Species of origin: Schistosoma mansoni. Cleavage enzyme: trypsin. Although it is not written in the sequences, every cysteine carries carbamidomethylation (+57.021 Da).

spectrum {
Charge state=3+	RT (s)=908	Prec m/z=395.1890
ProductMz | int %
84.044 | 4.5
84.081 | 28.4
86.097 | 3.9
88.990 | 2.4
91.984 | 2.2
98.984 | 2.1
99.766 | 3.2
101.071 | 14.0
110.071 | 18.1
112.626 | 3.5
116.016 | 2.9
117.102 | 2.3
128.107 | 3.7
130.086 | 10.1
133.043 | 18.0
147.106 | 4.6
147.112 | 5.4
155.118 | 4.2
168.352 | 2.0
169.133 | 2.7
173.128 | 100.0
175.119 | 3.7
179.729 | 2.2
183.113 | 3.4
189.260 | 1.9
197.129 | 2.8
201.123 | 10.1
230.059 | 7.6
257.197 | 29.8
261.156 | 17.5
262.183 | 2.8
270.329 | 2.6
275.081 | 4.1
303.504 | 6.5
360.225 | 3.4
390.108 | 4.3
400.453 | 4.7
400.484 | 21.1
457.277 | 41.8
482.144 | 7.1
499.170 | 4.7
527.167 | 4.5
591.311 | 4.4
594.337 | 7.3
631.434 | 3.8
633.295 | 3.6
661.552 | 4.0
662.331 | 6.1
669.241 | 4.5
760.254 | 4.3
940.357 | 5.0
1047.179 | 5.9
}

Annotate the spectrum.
{"y1+ +K": 147.112, "y3+ +GG": 261.156, "y4+ +V": 360.225, "y5+ +P": 457.277, "y6+ +H": 594.337, "b2+ +TV": 201.123, "y1-NH3+": 130.086, "b2-H2O+": 183.113, "a2+": 173.128, "PV-CO internal": 169.133, "PV internal": 197.129, "CN internal": 275.081, "CND internal": 390.108, "CNDH internal": 527.167, "immonium K-NH3": 84.081, "immonium H": 110.071, "immonium C(cam)": 133.043}

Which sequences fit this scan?
TVCNDHPVGGK, probability 99%

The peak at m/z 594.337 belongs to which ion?
The annotation at m/z 594.337 is y6+, which stands for the last 6 residues (HPVGGK), charge 1+.